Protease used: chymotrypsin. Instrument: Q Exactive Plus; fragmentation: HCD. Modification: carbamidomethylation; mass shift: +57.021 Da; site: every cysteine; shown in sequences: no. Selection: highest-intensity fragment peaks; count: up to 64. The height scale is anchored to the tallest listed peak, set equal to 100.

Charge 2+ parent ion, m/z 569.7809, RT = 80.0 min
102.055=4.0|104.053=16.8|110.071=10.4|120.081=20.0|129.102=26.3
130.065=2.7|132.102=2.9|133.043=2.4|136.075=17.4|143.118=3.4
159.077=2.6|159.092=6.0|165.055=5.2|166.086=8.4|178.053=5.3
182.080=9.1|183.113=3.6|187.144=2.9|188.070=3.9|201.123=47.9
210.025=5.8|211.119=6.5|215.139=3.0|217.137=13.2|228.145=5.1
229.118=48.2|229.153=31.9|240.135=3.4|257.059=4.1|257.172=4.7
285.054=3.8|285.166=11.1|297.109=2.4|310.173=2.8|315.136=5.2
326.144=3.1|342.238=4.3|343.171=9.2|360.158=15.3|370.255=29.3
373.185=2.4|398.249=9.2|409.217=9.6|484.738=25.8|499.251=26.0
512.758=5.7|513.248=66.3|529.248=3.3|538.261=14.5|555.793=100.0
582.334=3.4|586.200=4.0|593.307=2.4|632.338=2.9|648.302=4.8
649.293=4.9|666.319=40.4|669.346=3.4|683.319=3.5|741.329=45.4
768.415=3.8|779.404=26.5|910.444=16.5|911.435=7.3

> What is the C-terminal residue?
F, phenylalanine.

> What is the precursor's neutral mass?
1137.547 Da, found by subtracting 1.00728 from the m/z and multiplying the difference by 2.

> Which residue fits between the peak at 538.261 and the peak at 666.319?
Taking the difference yields 128.058, in agreement with glutamine (Q), residue mass 128.059.

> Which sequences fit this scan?
DLMIQESRF
Probability: 99%

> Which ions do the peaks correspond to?
102.06 is imm. E; 104.05 is imm. M; 120.08 is imm. F; 166.09 is y1; 201.12 is a2; 229.12 is b2; 360.16 is b3; 373.19 is internal ESR; 409.22 is y3; 538.26 is y4; 649.29 is y5-NH3; 666.32 is y5; 779.40 is y6; 910.44 is y7